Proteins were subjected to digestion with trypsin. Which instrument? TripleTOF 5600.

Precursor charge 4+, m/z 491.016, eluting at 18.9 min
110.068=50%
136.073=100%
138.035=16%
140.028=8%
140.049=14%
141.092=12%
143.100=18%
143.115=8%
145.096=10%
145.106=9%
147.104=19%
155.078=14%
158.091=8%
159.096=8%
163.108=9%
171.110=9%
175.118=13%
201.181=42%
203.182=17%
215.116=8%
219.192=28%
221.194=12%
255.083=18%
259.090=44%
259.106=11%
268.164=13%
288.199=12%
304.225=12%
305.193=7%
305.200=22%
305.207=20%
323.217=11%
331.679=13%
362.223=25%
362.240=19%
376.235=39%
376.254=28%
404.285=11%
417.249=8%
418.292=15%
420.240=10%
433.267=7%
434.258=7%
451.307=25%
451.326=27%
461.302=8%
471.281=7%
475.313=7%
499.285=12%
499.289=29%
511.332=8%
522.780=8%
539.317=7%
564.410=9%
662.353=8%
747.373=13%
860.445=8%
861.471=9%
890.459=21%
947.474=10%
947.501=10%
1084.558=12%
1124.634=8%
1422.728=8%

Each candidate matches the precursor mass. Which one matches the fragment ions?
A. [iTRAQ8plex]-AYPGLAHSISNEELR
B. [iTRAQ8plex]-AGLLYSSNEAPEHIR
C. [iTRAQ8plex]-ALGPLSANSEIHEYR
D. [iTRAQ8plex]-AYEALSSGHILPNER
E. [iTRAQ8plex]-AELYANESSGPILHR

The peptide is [iTRAQ8plex]-AYPGLAHSISNEELR (A). Count the b and y ions that match: 10 for A, 4 for B, 2 for C, 4 for D and 2 for E.

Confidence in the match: 99%
Marked peaks:
136.073  Y immonium
376.254  b1
175.118  y1
747.373  y6
268.164  PGL internal
288.199  y2
1084.558  y9
947.474  y8
1422.728  y13
158.091  y1-NH3
860.445  y7
417.249  y3
539.317  b2